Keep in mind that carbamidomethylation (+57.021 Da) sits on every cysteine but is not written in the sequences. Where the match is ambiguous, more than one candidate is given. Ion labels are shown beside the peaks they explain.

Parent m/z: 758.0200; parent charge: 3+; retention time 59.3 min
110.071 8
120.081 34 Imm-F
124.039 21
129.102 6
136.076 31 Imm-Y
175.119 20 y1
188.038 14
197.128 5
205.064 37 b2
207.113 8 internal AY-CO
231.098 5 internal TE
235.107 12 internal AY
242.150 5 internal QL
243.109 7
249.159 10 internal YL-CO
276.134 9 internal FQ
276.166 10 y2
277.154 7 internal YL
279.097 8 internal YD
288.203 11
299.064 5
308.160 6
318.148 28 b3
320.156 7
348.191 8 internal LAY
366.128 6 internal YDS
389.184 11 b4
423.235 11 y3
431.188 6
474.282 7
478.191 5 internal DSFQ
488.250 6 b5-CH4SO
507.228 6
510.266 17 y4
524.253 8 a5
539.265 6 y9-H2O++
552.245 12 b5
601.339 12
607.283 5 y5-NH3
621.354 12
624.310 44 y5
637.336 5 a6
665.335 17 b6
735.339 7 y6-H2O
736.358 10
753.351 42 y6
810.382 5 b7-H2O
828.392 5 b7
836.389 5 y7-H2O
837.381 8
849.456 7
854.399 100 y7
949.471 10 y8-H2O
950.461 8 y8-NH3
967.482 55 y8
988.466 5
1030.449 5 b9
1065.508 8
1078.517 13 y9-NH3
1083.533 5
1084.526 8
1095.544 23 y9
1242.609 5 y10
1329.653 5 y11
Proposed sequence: GM[Oxidation]LAYLYDSFQLTENSFTR
Conf.: 90%
Mods: oxidation on M2
Chemical formula: C102H150N24O33S
Calculated mass: 2271.0518 Da
Precursor mass error: -6.0 ppm
Share of listed intensity explained: 79%
Cleavages seen: 17 of 18
Source protein: DNA polymerase subunit gamma-2 (POLG2, Q9UHN1)
Residues: 345-363
Organism: Homo sapiens
Neutral mass: 2271.038 Da

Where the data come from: Organism(s): Homo sapiens. The digesting enzyme was trypsin. Ion dissociation was performed by HCD.